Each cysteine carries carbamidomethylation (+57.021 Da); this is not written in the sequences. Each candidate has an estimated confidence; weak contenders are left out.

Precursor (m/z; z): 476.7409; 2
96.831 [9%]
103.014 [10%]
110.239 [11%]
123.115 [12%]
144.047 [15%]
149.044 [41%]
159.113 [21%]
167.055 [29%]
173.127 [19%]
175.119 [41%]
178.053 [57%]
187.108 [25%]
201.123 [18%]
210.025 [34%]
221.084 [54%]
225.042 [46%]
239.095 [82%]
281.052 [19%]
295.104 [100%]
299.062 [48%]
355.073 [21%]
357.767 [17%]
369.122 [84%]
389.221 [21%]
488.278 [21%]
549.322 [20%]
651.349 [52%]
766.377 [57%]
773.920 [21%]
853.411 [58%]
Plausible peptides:
#1 VSDYVVDR [99%]
Monoisotopic mass: 951.4662 Da | Precursor mass error: +1.1 ppm | Backbone bonds with an ion: 6 of 7 | Protein match: tRNA (guanine-N(7)-)-methyltransferase (Mettl1, O77263)
Peak labels:
a2	159.113
y1	175.119
b2	187.108
y3	389.221
y4	488.278
y5	651.349
y6	766.377
y7	853.411

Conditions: Organism: Drosophila melanogaster. Sample conditions: strain: S2 cell line; material: cells; extract: anti-HA immunoprecipitate, in-gel digest. Enzyme: trypsin. Data acquired on Orbitrap Fusion Lumos. Multiply charged fragments may be listed at their singly charged m/z, since the data were charge-deconvoluted.